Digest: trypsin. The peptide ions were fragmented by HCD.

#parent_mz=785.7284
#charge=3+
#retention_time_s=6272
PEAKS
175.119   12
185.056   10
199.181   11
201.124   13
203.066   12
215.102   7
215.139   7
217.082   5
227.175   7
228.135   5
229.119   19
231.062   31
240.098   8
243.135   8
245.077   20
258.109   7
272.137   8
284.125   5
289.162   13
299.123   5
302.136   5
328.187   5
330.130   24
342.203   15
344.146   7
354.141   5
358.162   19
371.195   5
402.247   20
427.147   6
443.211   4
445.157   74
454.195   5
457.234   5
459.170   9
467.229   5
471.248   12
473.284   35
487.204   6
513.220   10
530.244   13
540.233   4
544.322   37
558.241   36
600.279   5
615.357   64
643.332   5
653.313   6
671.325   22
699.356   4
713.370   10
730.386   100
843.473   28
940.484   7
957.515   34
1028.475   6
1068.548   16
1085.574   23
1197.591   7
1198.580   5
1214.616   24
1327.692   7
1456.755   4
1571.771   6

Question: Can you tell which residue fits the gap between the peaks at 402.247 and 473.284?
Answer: Spacing 71.037 -> alanine (A), residue mass 71.037.

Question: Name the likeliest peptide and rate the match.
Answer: DDVDILLDELEQNLDAAALNR
P(correct): 0.99

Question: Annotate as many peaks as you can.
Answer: 730.386 (y7); 445.157 (b4); 615.357 (y6); 544.322 (y5); 558.241 (b5); 473.284 (y4); 957.515 (y9); 231.062 (b2); 843.473 (y8); 330.130 (b3); 1214.616 (y11); 1085.574 (y10); 671.325 (b6); 245.077 (int DE); 402.247 (y3); 358.162 (int LDE); 229.119 (int DI); 1068.548 (y10-NH3); 342.203 (int DIL); 289.162 (y2); 201.124 (int DI-CO); 530.244 (a5); 203.066 (a2); 175.119 (y1); 471.248 (int LLDE); 199.181 (int IL-CO); 272.137 (y2-NH3); 240.098 (int EQ-H2O); 243.135 (int EL); 215.102 (int DV); 1327.692 (y12); 227.175 (int IL); 1197.591 (y11-NH3); 215.139 (int EL-CO); 258.109 (int EQ); 940.484 (y9-NH3); 1571.771 (y14); 487.204 (int DELE); 1028.475 (b9); 427.147 (b4-H2O); 653.313 (b6-H2O); 643.332 (a6); 302.136 (a3); 217.082 (int DE-CO); 371.195 (int LEQ); 328.187 (int VDI); 228.135 (int NL); 443.211 (int DVDI); 540.233 (b5-H2O); 1456.755 (y13)

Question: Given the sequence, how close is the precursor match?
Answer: The calculated m/z comes out at 785.7273, for an error of +1.4 ppm.